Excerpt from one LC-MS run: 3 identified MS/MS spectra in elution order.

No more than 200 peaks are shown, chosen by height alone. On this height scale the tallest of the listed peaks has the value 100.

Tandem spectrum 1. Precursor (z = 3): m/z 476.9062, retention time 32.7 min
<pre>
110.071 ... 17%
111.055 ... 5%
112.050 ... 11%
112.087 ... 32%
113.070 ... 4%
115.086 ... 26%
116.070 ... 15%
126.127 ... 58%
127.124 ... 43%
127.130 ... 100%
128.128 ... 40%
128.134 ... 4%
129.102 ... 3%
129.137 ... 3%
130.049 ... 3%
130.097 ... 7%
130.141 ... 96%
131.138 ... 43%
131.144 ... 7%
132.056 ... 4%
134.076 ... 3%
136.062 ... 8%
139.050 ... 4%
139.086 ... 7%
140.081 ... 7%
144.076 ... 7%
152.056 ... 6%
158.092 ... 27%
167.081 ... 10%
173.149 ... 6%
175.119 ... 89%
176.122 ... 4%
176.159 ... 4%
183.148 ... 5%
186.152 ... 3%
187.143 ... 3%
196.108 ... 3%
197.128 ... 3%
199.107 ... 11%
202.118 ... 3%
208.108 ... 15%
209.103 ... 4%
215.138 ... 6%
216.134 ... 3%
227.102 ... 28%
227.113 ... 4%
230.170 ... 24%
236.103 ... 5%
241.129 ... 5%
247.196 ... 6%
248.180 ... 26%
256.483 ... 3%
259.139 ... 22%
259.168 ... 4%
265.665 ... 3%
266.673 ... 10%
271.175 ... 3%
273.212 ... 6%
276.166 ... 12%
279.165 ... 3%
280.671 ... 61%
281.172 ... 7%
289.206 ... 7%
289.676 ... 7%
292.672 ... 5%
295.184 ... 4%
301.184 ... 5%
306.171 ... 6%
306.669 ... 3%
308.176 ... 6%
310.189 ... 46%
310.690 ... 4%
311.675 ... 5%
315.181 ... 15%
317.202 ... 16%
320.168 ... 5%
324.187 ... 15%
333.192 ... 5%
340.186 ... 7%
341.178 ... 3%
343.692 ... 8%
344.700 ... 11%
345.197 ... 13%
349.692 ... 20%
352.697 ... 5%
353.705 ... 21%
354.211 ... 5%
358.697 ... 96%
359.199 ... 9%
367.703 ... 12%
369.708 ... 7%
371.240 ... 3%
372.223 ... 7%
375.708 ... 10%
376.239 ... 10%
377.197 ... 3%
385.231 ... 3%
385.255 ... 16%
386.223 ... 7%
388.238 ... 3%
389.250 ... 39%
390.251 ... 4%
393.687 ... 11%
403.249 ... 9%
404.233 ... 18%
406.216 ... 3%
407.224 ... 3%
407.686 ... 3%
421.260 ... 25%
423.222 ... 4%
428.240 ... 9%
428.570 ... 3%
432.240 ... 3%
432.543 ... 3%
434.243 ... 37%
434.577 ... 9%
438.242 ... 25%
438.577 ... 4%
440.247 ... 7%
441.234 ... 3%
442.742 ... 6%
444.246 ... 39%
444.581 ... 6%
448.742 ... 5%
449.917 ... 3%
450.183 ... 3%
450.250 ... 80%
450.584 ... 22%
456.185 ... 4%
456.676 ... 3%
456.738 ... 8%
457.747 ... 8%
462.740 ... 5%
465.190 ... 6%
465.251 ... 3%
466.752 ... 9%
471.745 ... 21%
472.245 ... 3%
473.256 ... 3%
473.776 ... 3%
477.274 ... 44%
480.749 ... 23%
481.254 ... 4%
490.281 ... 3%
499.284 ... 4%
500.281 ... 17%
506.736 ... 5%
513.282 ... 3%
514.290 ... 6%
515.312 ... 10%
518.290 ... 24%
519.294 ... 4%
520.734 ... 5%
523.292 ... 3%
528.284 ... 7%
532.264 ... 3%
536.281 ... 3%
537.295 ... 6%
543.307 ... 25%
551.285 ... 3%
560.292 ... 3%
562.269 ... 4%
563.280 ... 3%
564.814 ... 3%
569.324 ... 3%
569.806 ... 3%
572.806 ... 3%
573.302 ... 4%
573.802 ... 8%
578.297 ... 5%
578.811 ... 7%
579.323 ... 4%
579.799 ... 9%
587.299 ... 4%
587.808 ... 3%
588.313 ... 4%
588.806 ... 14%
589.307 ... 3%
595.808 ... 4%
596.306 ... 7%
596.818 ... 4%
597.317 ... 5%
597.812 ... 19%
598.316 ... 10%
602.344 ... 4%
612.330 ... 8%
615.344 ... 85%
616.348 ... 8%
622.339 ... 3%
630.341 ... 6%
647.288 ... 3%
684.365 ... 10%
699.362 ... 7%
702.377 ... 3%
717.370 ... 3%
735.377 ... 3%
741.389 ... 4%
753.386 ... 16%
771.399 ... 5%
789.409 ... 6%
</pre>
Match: [+229.1629]-SSRSS[+79.9663]PELTR
Confidence in the match: very likely, 90%
Runners-up: [+229.1629]-SSRS[+79.9663]SPELTR, long shot, 5%
PTMs: a TMT 6/10/11-plex tag on the N-terminus and phosphorylation on S5
Formula: C52[13C]4H99N17[15N]O23P
Mass error: -0.3 ppm
Residues whose order the peaks leave open: none
Peak annotations under the best match: 112.09 = R-NH3 immonium; 126.13 = reporter ion; 127.12 = reporter ion; 127.13 = reporter ion; 128.13 = reporter ion; 128.13 = reporter ion; 129.14 = reporter ion; 130.14 = reporter ion; 131.14 = reporter ion; 131.14 = reporter ion; 158.09 = y1-NH3; 175.12 = y1; 176.12 = y1 isotope; 187.14 = internal LT-CO; 197.13 = internal LT-H2O; 199.11 = internal PE-CO; 215.14 = internal LT; 227.10 = internal PE; 230.17 = tag ion; 259.14 = y2-NH3; 276.17 = y2; 280.67 = b3++; 281.17 = b3++ isotope; 289.21 = a1; 308.18 = y5++; 315.18 = b4-H2O++; 317.20 = b1; 324.19 = b4++; 340.19 = internal PEL; 358.70 = b5-H3PO4++; 359.20 = b5-H3PO4++ isotope; 371.24 = y3-H2O; 372.22 = y3-NH3; 376.24 = a2; 386.22 = b2-H2O; 389.25 = y3; 390.25 = y3 isotope; 404.23 = b2; 407.69 = b5++; 441.23 = internal PELT; 444.25 = precursor-H3PO4+++; 444.58 = precursor-H3PO4+++ isotope; 471.75 = b7-H3PO4++; 472.25 = b7-H3PO4++ isotope; 500.28 = y4-H2O; 518.29 = y4; 519.29 = y4 isotope; 520.73 = b7++; 528.28 = b8-H3PO4++; 543.31 = b3-NH3; 578.81 = b9-H3PO4++; 615.34 = y5; 616.35 = y5 isotope; 630.34 = b4-NH3; 684.37 = y6-H3PO4; 771.40 = y7-H3PO4

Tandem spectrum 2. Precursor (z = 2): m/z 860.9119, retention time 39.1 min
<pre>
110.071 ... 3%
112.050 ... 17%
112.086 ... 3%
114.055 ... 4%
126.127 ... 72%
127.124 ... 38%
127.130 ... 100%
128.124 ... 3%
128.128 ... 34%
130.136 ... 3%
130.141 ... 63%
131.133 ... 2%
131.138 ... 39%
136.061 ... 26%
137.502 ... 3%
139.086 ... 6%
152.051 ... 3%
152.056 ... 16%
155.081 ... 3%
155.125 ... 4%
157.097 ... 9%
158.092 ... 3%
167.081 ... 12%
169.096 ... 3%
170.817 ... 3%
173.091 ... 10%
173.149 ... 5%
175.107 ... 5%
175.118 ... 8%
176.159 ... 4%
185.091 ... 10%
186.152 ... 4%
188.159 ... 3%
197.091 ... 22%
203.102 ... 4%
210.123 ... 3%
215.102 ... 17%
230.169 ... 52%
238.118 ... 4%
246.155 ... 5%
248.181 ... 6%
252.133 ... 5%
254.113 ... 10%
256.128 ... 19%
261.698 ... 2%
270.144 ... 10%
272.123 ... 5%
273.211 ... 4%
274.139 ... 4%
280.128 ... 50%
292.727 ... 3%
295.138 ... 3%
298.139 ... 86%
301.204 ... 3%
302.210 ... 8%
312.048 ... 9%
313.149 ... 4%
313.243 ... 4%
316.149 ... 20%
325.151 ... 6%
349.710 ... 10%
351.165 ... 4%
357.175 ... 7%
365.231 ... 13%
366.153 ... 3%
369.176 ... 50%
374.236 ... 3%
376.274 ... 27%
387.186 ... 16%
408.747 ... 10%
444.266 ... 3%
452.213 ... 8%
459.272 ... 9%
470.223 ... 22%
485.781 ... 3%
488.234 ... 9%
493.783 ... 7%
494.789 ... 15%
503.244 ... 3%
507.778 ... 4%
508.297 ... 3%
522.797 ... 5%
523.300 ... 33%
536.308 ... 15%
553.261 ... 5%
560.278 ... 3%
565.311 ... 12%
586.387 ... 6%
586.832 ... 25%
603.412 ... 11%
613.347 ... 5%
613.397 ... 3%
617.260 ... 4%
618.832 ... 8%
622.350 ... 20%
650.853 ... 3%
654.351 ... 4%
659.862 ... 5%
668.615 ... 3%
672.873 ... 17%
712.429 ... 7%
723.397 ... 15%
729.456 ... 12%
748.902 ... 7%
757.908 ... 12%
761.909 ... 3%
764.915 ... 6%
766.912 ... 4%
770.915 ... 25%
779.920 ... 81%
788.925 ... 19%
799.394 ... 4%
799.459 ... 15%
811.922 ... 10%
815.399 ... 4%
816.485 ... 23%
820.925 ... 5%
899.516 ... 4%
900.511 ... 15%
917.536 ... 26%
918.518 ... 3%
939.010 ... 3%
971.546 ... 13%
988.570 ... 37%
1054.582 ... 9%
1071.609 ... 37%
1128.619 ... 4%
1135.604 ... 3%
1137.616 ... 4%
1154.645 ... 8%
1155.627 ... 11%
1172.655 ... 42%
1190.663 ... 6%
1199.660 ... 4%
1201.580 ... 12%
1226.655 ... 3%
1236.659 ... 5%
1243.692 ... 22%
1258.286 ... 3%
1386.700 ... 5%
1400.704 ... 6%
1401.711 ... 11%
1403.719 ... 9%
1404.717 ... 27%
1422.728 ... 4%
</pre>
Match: [+42.0106]-ATTATM[+15.9949]ATSGS[+79.9663]ARK[+229.1629]
Confidence in the match: near certain, 98%
Runners-up: none close
PTMs: acetylation on the N-terminus, oxidation on M6, phosphorylation on S11 and a TMT 6/10/11-plex tag on K14
Formula: C63[13C]4H119N19[15N]O28PS
Mass error: +1.6 ppm
Residues whose order the peaks leave open: M6-S11, A12-R13
Peak annotations: 112.09 = R-NH3 immonium; 114.06 = b1; 126.13 = reporter ion; 127.12 = reporter ion; 127.13 = reporter ion; 128.12 = reporter ion; 128.13 = reporter ion; 130.14 = reporter ion; 130.14 = reporter ion; 131.13 = reporter ion; 131.14 = reporter ion; 197.09 = b2-H2O; 215.10 = b2; 230.17 = tag ion; 256.13 = internal TTA-H2O; 274.14 = internal TTA; 298.14 = b3-H2O; 316.15 = b3; 369.18 = b4-H2O; 376.27 = y1; 387.19 = b4; 459.27 = y7-H3PO4++; 470.22 = b5-H2O; 488.23 = b5; 494.79 = y8-H3PO4++; 586.39 = y3-NH3; 603.41 = y3; 617.26 = b6-H2O; 618.83 = y10-H3PO4++; 654.35 = y11-H3PO4++; 729.46 = y5-H3PO4; 811.92 = precursor-H3PO4++; 816.49 = y6-H3PO4; 917.54 = y7-H3PO4; 988.57 = y8-H3PO4; 1135.60 = y9-H3PO4; 1236.66 = y10-H3PO4

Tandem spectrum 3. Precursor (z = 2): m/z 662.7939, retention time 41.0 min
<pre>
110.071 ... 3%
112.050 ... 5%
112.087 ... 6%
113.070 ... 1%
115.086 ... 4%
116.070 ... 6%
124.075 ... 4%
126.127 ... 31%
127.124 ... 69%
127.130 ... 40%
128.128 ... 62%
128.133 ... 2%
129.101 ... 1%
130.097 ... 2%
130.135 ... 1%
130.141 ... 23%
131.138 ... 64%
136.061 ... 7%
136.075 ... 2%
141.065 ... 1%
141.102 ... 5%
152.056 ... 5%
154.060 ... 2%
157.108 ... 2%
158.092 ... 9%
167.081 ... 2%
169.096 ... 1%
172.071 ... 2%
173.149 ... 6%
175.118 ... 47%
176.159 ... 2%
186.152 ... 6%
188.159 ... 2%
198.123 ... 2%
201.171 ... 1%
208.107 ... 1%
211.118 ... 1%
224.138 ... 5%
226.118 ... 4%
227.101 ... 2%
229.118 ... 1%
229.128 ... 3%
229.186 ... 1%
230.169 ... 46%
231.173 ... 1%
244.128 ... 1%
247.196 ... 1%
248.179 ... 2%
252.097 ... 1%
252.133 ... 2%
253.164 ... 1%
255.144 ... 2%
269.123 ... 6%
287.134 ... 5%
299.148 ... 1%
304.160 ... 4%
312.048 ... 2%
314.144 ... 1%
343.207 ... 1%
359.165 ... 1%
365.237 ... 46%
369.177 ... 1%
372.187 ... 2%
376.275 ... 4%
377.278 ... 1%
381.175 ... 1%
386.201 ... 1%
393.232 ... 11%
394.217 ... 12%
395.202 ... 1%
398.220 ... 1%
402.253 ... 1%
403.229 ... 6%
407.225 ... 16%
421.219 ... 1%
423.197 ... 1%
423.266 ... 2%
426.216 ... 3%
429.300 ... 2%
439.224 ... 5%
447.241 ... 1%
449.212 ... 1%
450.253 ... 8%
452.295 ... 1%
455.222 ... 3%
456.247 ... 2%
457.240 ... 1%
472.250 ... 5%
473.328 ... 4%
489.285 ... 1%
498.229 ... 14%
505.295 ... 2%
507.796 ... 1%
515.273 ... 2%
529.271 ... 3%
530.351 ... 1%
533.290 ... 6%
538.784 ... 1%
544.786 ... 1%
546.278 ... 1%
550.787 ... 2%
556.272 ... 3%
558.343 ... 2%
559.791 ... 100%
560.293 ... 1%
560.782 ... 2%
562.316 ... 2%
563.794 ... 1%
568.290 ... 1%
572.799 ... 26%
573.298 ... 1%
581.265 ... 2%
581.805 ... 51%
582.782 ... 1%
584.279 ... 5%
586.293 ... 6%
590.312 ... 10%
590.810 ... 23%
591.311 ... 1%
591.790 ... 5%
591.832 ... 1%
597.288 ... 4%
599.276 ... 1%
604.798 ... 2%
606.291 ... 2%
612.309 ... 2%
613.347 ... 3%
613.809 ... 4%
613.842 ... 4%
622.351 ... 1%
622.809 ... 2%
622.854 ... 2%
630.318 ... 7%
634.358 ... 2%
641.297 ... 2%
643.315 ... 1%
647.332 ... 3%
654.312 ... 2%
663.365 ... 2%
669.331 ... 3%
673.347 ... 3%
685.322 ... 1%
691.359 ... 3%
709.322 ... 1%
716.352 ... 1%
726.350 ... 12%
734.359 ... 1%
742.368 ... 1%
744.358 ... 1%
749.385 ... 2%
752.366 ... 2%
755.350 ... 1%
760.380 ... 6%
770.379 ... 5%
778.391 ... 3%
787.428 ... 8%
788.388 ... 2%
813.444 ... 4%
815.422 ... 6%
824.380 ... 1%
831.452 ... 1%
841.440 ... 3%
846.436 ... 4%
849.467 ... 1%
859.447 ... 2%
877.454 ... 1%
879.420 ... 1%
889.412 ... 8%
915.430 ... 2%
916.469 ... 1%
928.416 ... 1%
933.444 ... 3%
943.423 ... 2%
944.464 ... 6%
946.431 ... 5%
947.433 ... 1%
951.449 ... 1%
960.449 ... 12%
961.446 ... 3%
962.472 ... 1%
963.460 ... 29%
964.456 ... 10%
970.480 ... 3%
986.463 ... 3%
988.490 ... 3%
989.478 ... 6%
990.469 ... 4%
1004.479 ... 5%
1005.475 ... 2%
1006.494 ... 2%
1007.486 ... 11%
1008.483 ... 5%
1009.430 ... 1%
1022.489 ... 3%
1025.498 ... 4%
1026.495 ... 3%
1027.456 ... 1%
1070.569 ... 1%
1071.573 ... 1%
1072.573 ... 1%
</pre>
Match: [+229.1629]-YGM[+15.9949]GTS[+79.9663]VER
Confidence in the match: very likely, 90%
Runners-up: [+229.1629]-YGM[+15.9949]GT[+79.9663]SVER, long shot, 10%
PTMs: a TMT 6/10/11-plex tag on the N-terminus, oxidation on M3 and phosphorylation on S6
Formula: C49[13C]4H87N13[15N]O21PS
Mass error: -0.0 ppm
Residues whose order the peaks leave open: none
Peak annotations under the best match: 112.09 = R-NH3 immonium; 126.13 = reporter ion; 127.12 = reporter ion; 127.13 = reporter ion; 128.13 = reporter ion; 128.13 = reporter ion; 130.14 = reporter ion; 130.14 = reporter ion; 131.14 = reporter ion; 136.08 = Y immonium; 157.11 = y1-H2O; 158.09 = y1-NH3; 175.12 = y1; 230.17 = tag ion; 231.17 = tag ion isotope; 287.13 = y2-NH3; 304.16 = y2; 365.24 = a1; 386.20 = y3-NH3; 393.23 = b1; 403.23 = y3; 450.25 = b2; 472.25 = y4-H3PO4; 533.29 = b3-CH4SO; 590.31 = b4-CH4SO; 591.31 = b4-CH4SO isotope; 597.29 = b3; 613.81 = precursor-H3PO4++; 630.32 = y6-H3PO4; 654.31 = b4; 691.36 = b5-CH4SO; 755.35 = b5; 824.38 = b6-H3PO4

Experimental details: Sample organism: Homo sapiens. Proteins were subjected to digestion with trypsin. Instrument: Q Exactive.